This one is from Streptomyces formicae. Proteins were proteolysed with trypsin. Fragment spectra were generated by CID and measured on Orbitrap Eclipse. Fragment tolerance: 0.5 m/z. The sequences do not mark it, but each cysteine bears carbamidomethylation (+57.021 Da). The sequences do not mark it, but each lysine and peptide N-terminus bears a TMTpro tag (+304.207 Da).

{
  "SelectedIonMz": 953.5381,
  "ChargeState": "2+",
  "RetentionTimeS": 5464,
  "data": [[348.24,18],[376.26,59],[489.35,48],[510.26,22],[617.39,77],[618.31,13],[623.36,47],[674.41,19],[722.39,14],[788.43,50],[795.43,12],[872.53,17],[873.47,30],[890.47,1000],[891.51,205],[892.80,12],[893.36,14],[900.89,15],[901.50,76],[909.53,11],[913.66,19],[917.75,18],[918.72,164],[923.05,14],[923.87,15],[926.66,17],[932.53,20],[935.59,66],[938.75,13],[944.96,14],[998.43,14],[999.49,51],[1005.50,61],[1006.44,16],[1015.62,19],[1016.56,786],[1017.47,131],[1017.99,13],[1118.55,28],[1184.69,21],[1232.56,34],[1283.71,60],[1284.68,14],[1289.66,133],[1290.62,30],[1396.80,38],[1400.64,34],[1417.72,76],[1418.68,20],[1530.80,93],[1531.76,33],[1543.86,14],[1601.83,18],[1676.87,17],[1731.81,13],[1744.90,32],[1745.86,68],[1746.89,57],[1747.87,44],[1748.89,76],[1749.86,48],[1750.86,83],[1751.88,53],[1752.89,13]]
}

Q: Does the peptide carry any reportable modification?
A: No modification to report.

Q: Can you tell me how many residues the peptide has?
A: Number of residues: 15.

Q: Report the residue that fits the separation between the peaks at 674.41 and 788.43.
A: Observed difference: 114.02. Matching residue: asparagine (N). Residue mass: 114.04.

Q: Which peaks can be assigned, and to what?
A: a1+ at 348.24; b1+ at 376.26; b2+ at 489.35; y4+ at 510.26; b3+ at 617.39; b3+ isotope at 618.31; y5+ at 623.36; b4+ at 674.41; y6+ at 722.39; b5+ at 788.43; y8+ at 890.47; y8+ isotope at 891.51; b6+ at 901.50; b7-NH3+ at 999.49; y9+ at 1005.50; y9+ isotope at 1006.44; b7+ at 1016.56; b7+ isotope at 1017.47; y10+ at 1118.55; b9+ at 1184.69; y11+ at 1232.56; b10+ at 1283.71; b10+ isotope at 1284.68; y12+ at 1289.66; y12+ isotope at 1290.62; b11+ at 1396.80; y13-NH3+ at 1400.64; y13+ at 1417.72; y13+ isotope at 1418.68; y14+ at 1530.80; y14+ isotope at 1531.76; b12+ at 1543.86

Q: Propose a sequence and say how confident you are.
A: ALQGNLDPAVLFSTR, high

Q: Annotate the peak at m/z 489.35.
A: That's b2+ at m/z 489.35, in other words the first 2 residues (AL), charge 1+.